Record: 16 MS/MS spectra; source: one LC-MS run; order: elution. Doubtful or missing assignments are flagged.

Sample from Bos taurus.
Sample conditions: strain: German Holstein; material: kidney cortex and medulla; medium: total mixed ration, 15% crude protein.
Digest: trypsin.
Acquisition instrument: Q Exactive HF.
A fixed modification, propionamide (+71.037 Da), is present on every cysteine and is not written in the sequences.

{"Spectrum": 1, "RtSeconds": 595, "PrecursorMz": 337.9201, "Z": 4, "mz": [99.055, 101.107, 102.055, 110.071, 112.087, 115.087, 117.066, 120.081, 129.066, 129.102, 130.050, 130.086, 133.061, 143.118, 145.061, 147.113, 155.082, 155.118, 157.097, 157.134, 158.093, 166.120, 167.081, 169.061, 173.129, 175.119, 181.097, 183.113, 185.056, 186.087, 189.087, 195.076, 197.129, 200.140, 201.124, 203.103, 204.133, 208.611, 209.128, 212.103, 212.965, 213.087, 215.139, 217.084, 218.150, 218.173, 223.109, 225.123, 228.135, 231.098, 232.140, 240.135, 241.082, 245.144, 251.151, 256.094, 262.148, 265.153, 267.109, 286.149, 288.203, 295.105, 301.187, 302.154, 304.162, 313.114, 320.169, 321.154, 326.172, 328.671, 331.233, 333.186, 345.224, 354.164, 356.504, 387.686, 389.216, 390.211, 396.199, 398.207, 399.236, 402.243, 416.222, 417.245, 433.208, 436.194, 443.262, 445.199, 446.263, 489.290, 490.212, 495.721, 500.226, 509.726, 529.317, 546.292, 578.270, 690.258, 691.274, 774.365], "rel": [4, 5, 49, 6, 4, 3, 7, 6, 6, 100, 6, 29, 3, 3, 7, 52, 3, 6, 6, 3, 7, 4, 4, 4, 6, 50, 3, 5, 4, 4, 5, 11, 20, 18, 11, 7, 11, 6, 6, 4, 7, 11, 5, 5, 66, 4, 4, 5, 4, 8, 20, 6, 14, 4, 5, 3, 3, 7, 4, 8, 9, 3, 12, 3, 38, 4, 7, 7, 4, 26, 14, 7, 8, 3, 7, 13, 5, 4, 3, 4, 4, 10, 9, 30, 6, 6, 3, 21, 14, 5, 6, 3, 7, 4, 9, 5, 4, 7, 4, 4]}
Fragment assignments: 147.113 is y1, 218.150 is y2, 331.233 is y3, 166.120 is y3^2, 396.199 is y7^2, 200.140 is b2, 443.262 is b4, 774.365 is b7, 387.686 is b7^2, 445.199 is b8^2, 509.726 is b9^2, 129.102 is y1-H2O, 130.086 is y1-NH3, 201.124 is y2-NH3, 183.113 is b2-NH3, 436.194 is b8-H2O^2, 101.107 is immonium K, 102.055 is immonium E
Sequences that fit:
- AKKDDTDDEIAK (firm, 99%)
Modified residues: none; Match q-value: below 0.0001; Species: Bos taurus

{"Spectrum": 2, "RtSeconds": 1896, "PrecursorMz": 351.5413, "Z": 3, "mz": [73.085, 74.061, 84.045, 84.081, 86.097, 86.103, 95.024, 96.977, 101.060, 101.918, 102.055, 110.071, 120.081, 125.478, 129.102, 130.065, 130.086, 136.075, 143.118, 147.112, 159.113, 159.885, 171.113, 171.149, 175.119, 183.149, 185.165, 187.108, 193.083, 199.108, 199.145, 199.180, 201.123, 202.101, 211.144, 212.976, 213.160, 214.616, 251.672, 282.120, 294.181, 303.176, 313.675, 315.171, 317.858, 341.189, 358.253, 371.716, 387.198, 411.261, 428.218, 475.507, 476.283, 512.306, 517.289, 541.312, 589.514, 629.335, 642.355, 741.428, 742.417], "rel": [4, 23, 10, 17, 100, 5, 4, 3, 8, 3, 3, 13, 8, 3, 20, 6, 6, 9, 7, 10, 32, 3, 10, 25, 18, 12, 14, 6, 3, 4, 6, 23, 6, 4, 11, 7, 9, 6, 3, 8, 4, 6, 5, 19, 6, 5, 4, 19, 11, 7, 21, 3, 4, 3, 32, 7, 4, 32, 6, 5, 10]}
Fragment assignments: 147.112 is y1, 74.061 is y1^2, 341.189 is y3, 428.218 is y4, 214.616 is y4^2, 541.312 is y5, 642.355 is y6, 741.428 is y7, 476.283 is y9^2, 317.858 is y9^3, 199.108 is b2, 411.261 is b4, 512.306 is b5, 129.102 is y1-H2O, 130.086 is y1-NH3, 294.181 is b3-H2O, 171.113 is a2, 282.120 is internal SGH, 84.081 is immonium K-NH3, 86.097 is immonium L/I, 110.071 is immonium H
Sequences that fit:
- TPIVTLSGHK (firm, 99%)
Modified residues: none; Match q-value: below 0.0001; Species: Bos taurus

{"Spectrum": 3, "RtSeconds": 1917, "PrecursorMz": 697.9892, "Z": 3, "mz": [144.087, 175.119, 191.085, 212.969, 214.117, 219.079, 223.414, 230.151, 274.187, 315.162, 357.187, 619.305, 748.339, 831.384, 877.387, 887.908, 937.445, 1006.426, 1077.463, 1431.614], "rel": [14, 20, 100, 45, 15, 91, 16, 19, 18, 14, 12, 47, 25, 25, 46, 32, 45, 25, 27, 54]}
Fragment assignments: 175.119 is y1, 274.187 is y2, 619.305 is y5, 748.339 is y6, 877.387 is y7, 1006.426 is y8, 1077.463 is y9, 1431.614 is y12, 887.908 is y15^2, 937.445 is y16^2, 219.079 is b2, 191.085 is a2, 214.117 is internal VN, 230.151 is internal TK
Sequences that fit:
- SMVNTKPEQAEEESEEVR (firm, 99%)
Modified residues: none; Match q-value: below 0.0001; Species: Bos taurus

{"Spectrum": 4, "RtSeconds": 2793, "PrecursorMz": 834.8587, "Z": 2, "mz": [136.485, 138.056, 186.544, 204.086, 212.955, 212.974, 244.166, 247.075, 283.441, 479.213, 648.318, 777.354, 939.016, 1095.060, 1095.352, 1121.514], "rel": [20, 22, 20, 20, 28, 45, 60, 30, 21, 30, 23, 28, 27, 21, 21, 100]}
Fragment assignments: 648.318 is y6, 777.354 is y7, 1121.514 is y10, 247.075 is b2
Sequences that fit:
- MDDSVGCLETAEEAK (good, 90%)
Modified residues: only the fixed ones; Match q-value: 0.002

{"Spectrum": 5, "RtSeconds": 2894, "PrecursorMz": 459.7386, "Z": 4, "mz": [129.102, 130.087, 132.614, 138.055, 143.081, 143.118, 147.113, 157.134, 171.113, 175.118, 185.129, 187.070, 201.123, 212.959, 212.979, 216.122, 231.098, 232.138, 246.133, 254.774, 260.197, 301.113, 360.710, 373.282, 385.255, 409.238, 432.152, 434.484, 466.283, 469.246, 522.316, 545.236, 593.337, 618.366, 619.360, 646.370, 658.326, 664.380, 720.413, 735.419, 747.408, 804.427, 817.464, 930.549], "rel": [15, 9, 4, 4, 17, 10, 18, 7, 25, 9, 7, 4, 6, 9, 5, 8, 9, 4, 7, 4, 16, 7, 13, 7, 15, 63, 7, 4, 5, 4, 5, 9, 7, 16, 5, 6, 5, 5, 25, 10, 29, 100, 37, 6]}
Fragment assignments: 175.118 is y1, 385.255 is y3, 522.316 is y4, 720.413 is y6, 360.710 is y6^2, 817.464 is y7, 409.238 is y7^2, 930.549 is y8, 143.081 is b2
Sequences that fit:
- AASDIAM(ox)TELPPTHPIR (good, 90%)
Modified residues: oxidation on M7; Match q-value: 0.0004; Species: Bos taurus
Looks chimeric with: LGENMILK/2 at m/z 459.26, with 147.113 is y1, 171.113 is b2, 260.197 is y2, 373.282 is y3, 545.236 is b5, 618.366 is y5, 658.326 is b6, 747.408 is y6, 804.427 is y7

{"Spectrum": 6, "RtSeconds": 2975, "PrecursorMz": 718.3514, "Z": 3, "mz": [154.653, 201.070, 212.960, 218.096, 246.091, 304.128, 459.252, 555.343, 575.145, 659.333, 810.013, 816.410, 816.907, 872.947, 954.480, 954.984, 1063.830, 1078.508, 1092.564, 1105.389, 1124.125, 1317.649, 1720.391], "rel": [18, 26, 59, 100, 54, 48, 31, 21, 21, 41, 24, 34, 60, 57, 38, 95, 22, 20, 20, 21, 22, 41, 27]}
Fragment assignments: 1317.649 is y11, 659.333 is y11^2, 816.410 is y14^2, 872.947 is y15^2, 954.480 is y16^2, 246.091 is b2, 218.096 is a2, 816.907 is y14^2 13C
Sequences that fit:
- ACYLSINPQKDETLETEK (tentative, 60%)

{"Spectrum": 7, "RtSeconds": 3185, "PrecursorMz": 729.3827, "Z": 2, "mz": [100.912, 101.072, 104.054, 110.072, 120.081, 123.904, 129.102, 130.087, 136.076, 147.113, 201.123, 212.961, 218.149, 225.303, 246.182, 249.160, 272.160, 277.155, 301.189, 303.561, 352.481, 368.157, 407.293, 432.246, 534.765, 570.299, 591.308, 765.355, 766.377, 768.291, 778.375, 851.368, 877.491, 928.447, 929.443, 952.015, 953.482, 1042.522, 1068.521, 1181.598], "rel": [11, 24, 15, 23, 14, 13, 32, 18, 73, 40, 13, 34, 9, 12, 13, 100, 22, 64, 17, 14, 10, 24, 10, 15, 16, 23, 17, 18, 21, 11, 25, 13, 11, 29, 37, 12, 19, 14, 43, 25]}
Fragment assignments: 147.113 is y1, 218.149 is y2, 953.482 is y8, 1068.521 is y9, 534.765 is y9^2, 1181.598 is y10, 591.308 is y10^2, 277.155 is b2, 129.102 is y1-H2O, 130.087 is y1-NH3, 201.123 is y2-NH3, 249.160 is a2, 136.076 is immonium Y
Sequences that fit:
- LYIDSYEKDLAK (good, 90%)
Modified residues: none; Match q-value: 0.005; Species: Bos taurus

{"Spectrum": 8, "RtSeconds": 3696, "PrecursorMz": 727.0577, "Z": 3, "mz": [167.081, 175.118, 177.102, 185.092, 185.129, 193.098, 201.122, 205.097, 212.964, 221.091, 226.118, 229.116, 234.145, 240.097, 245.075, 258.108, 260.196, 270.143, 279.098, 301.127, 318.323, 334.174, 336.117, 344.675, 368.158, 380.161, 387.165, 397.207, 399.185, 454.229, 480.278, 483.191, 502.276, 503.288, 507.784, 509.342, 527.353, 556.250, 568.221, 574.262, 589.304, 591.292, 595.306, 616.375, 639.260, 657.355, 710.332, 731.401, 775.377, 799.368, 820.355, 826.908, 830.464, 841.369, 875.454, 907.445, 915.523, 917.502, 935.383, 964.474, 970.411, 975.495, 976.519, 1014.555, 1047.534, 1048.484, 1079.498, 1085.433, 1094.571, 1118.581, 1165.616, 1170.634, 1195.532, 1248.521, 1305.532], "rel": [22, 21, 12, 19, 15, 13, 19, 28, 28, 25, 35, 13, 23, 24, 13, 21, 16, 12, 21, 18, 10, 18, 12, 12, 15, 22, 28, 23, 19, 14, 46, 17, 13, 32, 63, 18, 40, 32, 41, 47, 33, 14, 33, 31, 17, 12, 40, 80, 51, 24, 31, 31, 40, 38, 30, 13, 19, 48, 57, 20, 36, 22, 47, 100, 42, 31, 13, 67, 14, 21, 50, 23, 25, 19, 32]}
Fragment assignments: 175.118 is y1, 503.288 is y4, 616.375 is y5, 731.401 is y6, 830.464 is y7, 917.502 is y8, 1014.555 is y9, 507.784 is y9^2, 826.908 is y15^2, 527.353 is b5, 1094.571 is b10, 1165.616 is b11, 509.342 is b5-H2O, 270.143 is internal ATP, 399.185 is internal PSVD, 568.221 is internal PPEED, 639.260 is internal PPEEDA
Sequences that fit:
- KILATPPEEDAPSVDITNIR (good, 90%)
Modified residues: none; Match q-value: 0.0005; Species: Bos taurus

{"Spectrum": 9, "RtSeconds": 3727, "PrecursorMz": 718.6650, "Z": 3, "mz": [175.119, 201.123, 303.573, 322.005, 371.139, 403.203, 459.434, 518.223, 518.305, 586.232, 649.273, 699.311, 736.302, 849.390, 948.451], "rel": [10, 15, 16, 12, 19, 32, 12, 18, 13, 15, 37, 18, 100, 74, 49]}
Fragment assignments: 175.119 is y1, 403.203 is y3, 518.223 is y4, 649.273 is y5, 736.302 is y6, 849.390 is y7, 948.451 is y8, 371.139 is b3-H2O, 586.232 is b5-H2O, 699.311 is b6-H2O, 201.123 is internal IS
Sequences that fit:
- EMQSQISDTSVVLSMDNNR (good, 90%)
Modified residues: none; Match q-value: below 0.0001; Species: Bos taurus

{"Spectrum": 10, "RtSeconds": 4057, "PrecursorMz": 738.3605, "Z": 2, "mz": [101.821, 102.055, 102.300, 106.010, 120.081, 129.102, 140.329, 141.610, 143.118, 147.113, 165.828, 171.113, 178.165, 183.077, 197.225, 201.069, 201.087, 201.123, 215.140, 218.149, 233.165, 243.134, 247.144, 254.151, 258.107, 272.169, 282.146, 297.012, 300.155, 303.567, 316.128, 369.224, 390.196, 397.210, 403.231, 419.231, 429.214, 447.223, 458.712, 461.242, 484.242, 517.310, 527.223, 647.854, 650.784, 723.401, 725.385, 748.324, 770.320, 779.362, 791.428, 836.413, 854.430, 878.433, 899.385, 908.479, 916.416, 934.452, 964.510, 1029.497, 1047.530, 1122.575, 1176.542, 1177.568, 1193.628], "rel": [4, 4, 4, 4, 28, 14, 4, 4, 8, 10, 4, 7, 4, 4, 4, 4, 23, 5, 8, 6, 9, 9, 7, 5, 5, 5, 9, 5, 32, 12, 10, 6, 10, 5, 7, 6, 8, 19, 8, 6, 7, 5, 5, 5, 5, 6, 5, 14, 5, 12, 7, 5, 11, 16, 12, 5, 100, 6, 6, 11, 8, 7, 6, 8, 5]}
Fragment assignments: 147.113 is y1, 390.196 is y3, 748.324 is y6, 916.416 is y8, 458.712 is y8^2, 1029.497 is y9, 201.087 is b2, 300.155 is b3, 447.223 is b4, 129.102 is y1-H2O, 899.385 is y8-NH3, 183.077 is b2-H2O, 282.146 is b3-H2O, 429.214 is b4-H2O, 102.055 is a1, 419.231 is a4, 143.118 is internal AV-CO, 171.113 is internal AV, 247.144 is internal VF, 527.223 is internal PAGWD, 120.081 is immonium F
Sequences that fit:
- EAVFIPAGWDNEK (firm, 99%)
Modified residues: none; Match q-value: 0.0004; Species: Bos taurus

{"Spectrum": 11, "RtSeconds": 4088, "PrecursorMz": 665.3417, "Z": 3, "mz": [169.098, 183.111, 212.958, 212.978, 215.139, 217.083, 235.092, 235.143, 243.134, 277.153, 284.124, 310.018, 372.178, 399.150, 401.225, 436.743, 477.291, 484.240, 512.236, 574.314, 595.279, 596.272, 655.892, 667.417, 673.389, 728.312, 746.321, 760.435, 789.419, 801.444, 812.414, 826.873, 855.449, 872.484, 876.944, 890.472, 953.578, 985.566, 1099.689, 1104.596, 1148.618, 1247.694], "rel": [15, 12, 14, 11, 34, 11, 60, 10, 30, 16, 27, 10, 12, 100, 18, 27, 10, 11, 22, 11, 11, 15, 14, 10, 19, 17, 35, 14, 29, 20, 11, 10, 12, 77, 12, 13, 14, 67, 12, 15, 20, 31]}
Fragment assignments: 789.419 is y6, 890.472 is y7, 1104.596 is y9, 243.134 is b2, 372.178 is b3, 436.743 is y7-H2O^2, 215.139 is a2
Sequences that fit:
- IEEFLEETLTPEKYPR (good, 90%)
Modified residues: none; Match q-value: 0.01; Species: Bos taurus

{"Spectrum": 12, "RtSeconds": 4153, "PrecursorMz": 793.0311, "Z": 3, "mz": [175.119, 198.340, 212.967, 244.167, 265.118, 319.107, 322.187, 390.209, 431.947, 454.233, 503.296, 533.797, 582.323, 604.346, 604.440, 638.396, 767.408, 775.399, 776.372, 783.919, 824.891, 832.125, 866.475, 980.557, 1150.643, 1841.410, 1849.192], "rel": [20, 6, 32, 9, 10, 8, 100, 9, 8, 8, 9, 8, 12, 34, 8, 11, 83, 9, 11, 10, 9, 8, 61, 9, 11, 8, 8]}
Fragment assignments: 175.119 is y1, 390.209 is y3, 503.296 is y4, 604.346 is y5, 767.408 is y6, 866.475 is y7, 1150.643 is y10, 265.118 is a2, 319.107 is internal NM(ox)G
Sequences that fit:
- EYKDEDWNM(ox)GNIVYTLTNR (good, 90%)
Modified residues: oxidation on M9; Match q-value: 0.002

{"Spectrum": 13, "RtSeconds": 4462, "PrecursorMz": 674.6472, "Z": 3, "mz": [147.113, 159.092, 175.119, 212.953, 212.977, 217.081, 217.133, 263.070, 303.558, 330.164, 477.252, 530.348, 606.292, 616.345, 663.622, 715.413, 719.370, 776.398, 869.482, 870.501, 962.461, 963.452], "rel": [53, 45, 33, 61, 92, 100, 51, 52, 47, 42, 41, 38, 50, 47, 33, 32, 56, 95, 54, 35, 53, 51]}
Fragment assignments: 147.113 is y1, 477.252 is y4, 606.292 is y5, 719.370 is y6, 776.398 is y7, 962.461 is y9, 217.081 is b2, 330.164 is b3, 263.070 is internal M(ox)D, 159.092 is immonium W
Sequences that fit:
- TDLPAWSAAM(ox)DAGLEAMQK (good, 90%)
Modified residues: oxidation on M10; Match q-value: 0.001; Species: Bos taurus

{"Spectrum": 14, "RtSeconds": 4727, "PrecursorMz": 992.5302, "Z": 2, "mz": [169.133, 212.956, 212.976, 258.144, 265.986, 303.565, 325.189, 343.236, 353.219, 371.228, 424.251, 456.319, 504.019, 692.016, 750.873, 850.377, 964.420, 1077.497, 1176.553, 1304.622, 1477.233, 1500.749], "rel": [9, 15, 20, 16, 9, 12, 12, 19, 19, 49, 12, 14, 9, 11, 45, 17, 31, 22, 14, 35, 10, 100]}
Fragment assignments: 850.377 is y8, 964.420 is y9, 1077.497 is y10, 1176.553 is y11, 1304.622 is y13, 1500.749 is y15, 750.873 is y15^2, 371.228 is b4, 258.144 is y3-NH3, 353.219 is b4-H2O, 325.189 is internal PVGA, 424.251 is internal PVGAV
Sequences that fit:
- ISLGLPVGAVINCADNTGAK (good, 90%)
Modified residues: only the fixed ones; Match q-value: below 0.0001; Species: Bos taurus

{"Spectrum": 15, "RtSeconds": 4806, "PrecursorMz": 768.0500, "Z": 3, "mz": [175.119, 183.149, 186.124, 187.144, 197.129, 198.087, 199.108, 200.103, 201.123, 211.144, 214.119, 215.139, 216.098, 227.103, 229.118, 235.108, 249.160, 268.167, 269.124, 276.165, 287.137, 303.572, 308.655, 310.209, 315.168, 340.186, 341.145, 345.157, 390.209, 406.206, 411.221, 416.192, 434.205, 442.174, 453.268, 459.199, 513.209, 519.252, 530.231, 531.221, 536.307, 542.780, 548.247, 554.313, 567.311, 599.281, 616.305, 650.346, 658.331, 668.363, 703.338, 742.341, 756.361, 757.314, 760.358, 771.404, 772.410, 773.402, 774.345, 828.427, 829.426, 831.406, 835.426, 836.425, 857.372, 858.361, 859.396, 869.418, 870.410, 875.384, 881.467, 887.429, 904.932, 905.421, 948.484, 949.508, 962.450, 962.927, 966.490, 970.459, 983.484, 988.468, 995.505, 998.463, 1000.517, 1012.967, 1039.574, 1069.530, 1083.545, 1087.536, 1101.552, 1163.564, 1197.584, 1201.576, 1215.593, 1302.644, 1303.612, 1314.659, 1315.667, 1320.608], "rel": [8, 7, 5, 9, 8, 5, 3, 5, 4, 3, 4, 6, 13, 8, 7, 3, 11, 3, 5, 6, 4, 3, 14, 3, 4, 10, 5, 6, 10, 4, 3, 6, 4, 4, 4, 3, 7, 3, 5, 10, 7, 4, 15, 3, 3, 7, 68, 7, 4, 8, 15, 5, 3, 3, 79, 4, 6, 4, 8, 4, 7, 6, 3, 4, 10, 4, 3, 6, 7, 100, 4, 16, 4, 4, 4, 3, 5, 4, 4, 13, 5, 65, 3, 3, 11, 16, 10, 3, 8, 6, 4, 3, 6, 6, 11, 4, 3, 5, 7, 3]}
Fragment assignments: 175.119 is y1, 276.165 is y2, 390.209 is y3, 519.252 is y4, 616.305 is y5, 308.655 is y5^2, 703.338 is y6, 760.358 is y7, 875.384 is y8, 988.468 is y9, 1087.536 is y10, 1201.576 is y11, 1302.644 is y12, 829.426 is y15^2, 200.103 is b3, 287.137 is b4, 434.205 is b5, 548.247 is b6, 774.345 is b8, 887.429 is b9, 1000.517 is b10, 1101.552 is b11, 1215.593 is b12, 1314.659 is b13, 599.281 is y5-NH3, 742.341 is y7-H2O, 857.372 is y8-H2O, 858.361 is y8-NH3, 970.459 is y9-H2O, 1069.530 is y10-H2O, 269.124 is b4-H2O, 416.192 is b5-H2O, 530.231 is b6-H2O, 531.221 is b6-NH3, 757.314 is b8-NH3, 869.418 is b9-H2O, 870.410 is b9-NH3, 983.484 is b10-NH3, 1083.545 is b11-H2O, 1197.584 is b12-H2O, 406.206 is a5, 186.124 is internal NV-CO, 187.144 is internal LT-CO, 197.129 is internal LT-H2O, 198.087 is internal TN-H2O, 199.108 is internal PE-CO, 201.123 is internal LD-CO, 214.119 is internal NV, 215.139 is internal LT, 216.098 is internal TN, 227.103 is internal PE, 229.118 is internal LD, 235.108 is internal SF, 315.168 is internal TNV, 340.186 is internal PEL, 341.145 is internal NPE, 453.268 is internal PELL, 668.363 is internal PELLTN, 1315.667 is b13 13C
Sequences that fit:
- AGASFNPELLTNVLDGSPENTR (firm, 99%)
Modified residues: none; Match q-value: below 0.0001; Species: Bos taurus

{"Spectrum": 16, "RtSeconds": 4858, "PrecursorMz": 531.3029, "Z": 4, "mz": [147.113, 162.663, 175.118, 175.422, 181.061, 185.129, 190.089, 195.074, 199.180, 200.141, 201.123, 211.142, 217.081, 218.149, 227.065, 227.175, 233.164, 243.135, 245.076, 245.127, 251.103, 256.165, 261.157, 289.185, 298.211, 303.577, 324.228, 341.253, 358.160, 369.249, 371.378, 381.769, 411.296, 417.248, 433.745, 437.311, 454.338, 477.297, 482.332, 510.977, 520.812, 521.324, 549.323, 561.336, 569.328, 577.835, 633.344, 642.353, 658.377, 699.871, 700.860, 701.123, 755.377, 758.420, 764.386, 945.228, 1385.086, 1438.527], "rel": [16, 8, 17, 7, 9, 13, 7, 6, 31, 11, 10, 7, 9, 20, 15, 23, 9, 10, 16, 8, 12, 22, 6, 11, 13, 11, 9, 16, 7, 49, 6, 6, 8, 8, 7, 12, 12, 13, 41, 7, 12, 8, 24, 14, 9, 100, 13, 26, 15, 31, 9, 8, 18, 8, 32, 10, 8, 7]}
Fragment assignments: 147.113 is y1, 218.149 is y2, 289.185 is y3, 417.248 is y4, 477.297 is y9^2, 520.812 is y10^2, 549.323 is y11^2, 577.835 is y12^2, 642.353 is y13^2, 699.871 is y14^2, 764.386 is y15^2, 227.175 is b2, 298.211 is b3, 369.249 is b4, 482.332 is b5, 200.141 is y2-H2O, 201.123 is y2-NH3, 569.328 is y12-NH3^2, 633.344 is y13-H2O^2, 755.377 is y15-H2O^2, 199.180 is a2, 341.253 is a4, 454.338 is a5, 185.129 is internal LA, 211.142 is internal PL, 217.081 is internal ED-CO, 227.065 is internal ED-H2O, 243.135 is internal LE, 245.076 is internal ED, 256.165 is internal LAA, 324.228 is internal PLL, 358.160 is internal LED
Sequences that fit:
- LLAALLEDEGGSGRPLLQAAK (firm, 99%)
Modified residues: none; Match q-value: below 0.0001; Species: Bos taurus